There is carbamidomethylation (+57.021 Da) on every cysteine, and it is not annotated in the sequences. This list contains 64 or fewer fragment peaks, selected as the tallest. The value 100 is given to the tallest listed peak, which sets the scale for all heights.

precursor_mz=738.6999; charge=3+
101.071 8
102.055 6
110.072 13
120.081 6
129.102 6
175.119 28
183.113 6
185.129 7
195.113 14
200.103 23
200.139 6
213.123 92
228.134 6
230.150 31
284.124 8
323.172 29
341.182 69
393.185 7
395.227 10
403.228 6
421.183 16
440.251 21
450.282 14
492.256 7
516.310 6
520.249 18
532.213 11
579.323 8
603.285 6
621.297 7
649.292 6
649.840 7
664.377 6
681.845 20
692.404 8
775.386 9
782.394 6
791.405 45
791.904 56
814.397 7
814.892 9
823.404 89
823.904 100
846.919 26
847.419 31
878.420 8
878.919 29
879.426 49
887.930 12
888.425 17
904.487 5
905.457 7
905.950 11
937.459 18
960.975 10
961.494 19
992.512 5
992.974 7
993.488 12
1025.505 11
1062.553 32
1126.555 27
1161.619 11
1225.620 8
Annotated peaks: 175.119 [y1], 450.282 [y3], 579.323 [y4], 692.404 [y5], 1025.505 [y8], 1126.555 [y9], 1225.620 [y10], 681.845 [y11++], 823.404 [y14++], 887.930 [y15++], 937.459 [y16++], 213.123 [b2], 341.182 [b3], 440.251 [b4], 904.487 [y7-CH4SO], 1062.553 [y9-CH4SO], 1161.619 [y10-CH4SO], 791.405 [y14-CH4SO++], 814.397 [y14-H2O++], 814.892 [y14-NH3++], 878.919 [y15-H2O++], 905.457 [y16-CH4SO++], 992.974 [y17-NH3++], 195.113 [b2-H2O], 323.172 [b3-H2O], 185.129 [a2], 200.103 [AQ internal], 200.139 [QV-CO internal], 228.134 [QV internal], 284.124 [EPG internal], 421.183 [PGEH internal], 520.249 [PGEHV internal], 621.297 [PGEHVT internal], 101.071 [Q immonium], 102.055 [E immonium], 110.072 [H immonium], 120.081 [F immonium], 791.904 [y14-CH4SO++ iso1], 823.904 [y14++ iso1], 879.426 [y15-H2O++ iso1], 888.425 [y15++ iso1]
Possible identities:
#1 (+27.99)-LAQVEPGEHVTGM(+15.99)ELEFKR [0.85]
Modifications: formylation on the N-terminus and oxidation on M13
Chemical formula: C96H152N26O32S
Calculated monoisotopic mass: 2213.0787 Da
Explained intensity: 79%

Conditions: Species listed for the study: Mus musculus and Rattus norvegicus. Cleaved with trypsin.